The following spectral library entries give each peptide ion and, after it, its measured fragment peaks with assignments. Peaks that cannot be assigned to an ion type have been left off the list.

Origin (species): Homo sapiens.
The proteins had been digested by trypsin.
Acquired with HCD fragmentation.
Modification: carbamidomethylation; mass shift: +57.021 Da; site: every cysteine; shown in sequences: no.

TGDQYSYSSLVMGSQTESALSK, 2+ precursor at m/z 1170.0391
129.103 : 3 <y1-H2O>;
136.076 : 6 <immonium Y>;
159.077 : 6 <b2>;
234.145 : 23 <y2>;
244.093 : 16 <int DQ>;
274.103 : 21 <b3>;
301.114 : 5 <int GDQ>;
347.228 : 16 <y3>;
384.153 : 7 <b4-H2O>;
402.161 : 32 <b4>;
418.264 : 6 <y4>;
505.297 : 24 <y5>;
537.229 : 7 <a5>;
547.217 : 8 <b5-H2O>;
565.223 : 28 <b5>;
634.248 : 15 <b6-H2O>;
634.343 : 9 <y6>;
652.262 : 8 <b6>;
735.386 : 18 <y7>;
797.312 : 22 <b7-H2O>;
798.301 : 9 <b7-NH3>;
863.447 : 8 <y8>;
950.482 : 19 <y9>;
1007.501 : 73 <y10>;
1084.459 : 17 <b10-H2O>;
1138.539 : 100 <y11>;
1183.544 : 6 <b11-H2O>;
1201.542 : 8 <b11>;
1237.611 : 42 <y12>;
1238.614 : 43 <y12 M+1>;
1350.697 : 20 <y13>;
1351.691 : 23 <y13 M+1>;
1437.729 : 35 <y14>;
1438.722 : 35 <y14 M+1>;
1524.771 : 38 <y15>;
1687.802 : 18 <y16>;
1774.855 : 25 <y17>;
1775.847 : 34 <y17 M+1>
Assignment confidence: firm

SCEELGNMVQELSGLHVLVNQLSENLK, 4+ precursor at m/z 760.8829
209.141 : 21 <int HV-CO>;
217.081 : 10 <int SE>;
228.135 : 25 <int VQ>;
237.135 : 24 <int HV>;
240.097 : 11 <int QE-H2O>;
243.109 : 23 <int NQ>;
248.069 : 65 <b2>;
258.108 : 29 <int QE>;
260.198 : 29 <y2>;
290.078 : 14 <int CE>;
303.113 : 12 <int GNM>;
308.170 : 28 <int GLH>;
331.126 : 30 <int SEN>;
350.217 : 10 <int LHV>;
354.169 : 13 <int EEL-H2O>;
357.214 : 38 <y3-NH3>;
372.177 : 11 <int EEL>;
374.235 : 46 <y3>;
377.112 : 16 <b3>;
395.203 : 29 <int SGLH>;
419.123 : 14 <int CEE>;
488.146 : 12 <b4-H2O>;
503.282 : 35 <y4>;
506.155 : 48 <b4>;
590.314 : 100 <y5>;
619.234 : 13 <b5>;
703.398 : 33 <y6>;
772.298 : 12 <b7-H2O>;
773.276 : 32 <b7-NH3>;
790.309 : 54 <b7>;
831.461 : 15 <y7>;
904.314 : 14 <b8-NH3>;
921.339 : 53 <b8>;
938.517 : 11 <y17-NH3^2>;
945.510 : 48 <y8>;
947.026 : 21 <y17^2>;
1002.537 : 36 <y18-NH3^2>;
1044.560 : 33 <y9>;
1157.653 : 72 <y10>;
1256.722 : 42 <y11>;
1393.776 : 32 <y12>
Assignment confidence: firm

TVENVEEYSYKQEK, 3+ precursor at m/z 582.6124
101.072 : 6 <immonium Q>;
102.055 : 6 <immonium E>;
129.102 : 30 <y1-H2O>;
130.087 : 8 <y1-NH3>;
136.076 : 11 <immonium Y>;
147.113 : 13 <y1>;
173.128 : 100 <a2>;
201.123 : 28 <b2>;
226.083 : 5 <int EN-H2O>;
229.118 : 7 <int VE>;
244.093 : 11 <int EN>;
258.146 : 5 <y2-H2O>;
259.093 : 4 <int EE>;
276.156 : 5 <y2>;
325.151 : 6 <int VEN-H2O>;
343.161 : 7 <int VEN>;
404.215 : 3 <y3>;
472.206 : 3 <int ENVE>;
473.237 : 4 <y7^2>;
532.310 : 5 <y4>;
593.280 : 5 <y9-H2O^2>;
602.278 : 8 <y9^2>;
651.816 : 8 <y10^2>;
695.377 : 5 <y5>;
700.328 : 4 <y11-NH3^2>;
708.837 : 10 <y11^2>;
764.354 : 21 <y12-H2O^2>;
773.358 : 49 <y12^2>;
782.404 : 11 <y6>;
945.466 : 11 <y7>;
1074.515 : 11 <y8>;
1203.554 : 12 <y9>
Assignment confidence: firm

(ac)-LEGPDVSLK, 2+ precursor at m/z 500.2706
102.055 : 6 <immonium E>;
128.107 : 100 <a1>;
129.102 : 8 <y1-H2O>;
130.086 : 6 <y1-NH3>;
147.113 : 14 <y1>;
213.088 : 2 <int PD>;
257.150 : 32 <a2>;
260.196 : 5 <y2>;
267.133 : 5 <b2-H2O>;
270.110 : 6 <int GPD>;
285.144 : 16 <b2>;
312.157 : 3 <int PDV>;
329.692 : 6 <y6^2>;
342.170 : 6 <b3>;
347.230 : 13 <y3>;
358.202 : 3 <y7^2>;
369.174 : 2 <int GPDV>;
446.297 : 6 <y4>;
491.263 : 2 <prec-H2O^2>;
554.247 : 4 <b5>;
561.323 : 3 <y5>;
658.375 : 15 <y6>;
697.393 : 3 <y7-H2O>;
715.399 : 76 <y7>;
722.330 : 2 <b7-H2O>;
826.436 : 11 <y8-H2O>;
844.443 : 40 <y8>
Assignment confidence: firm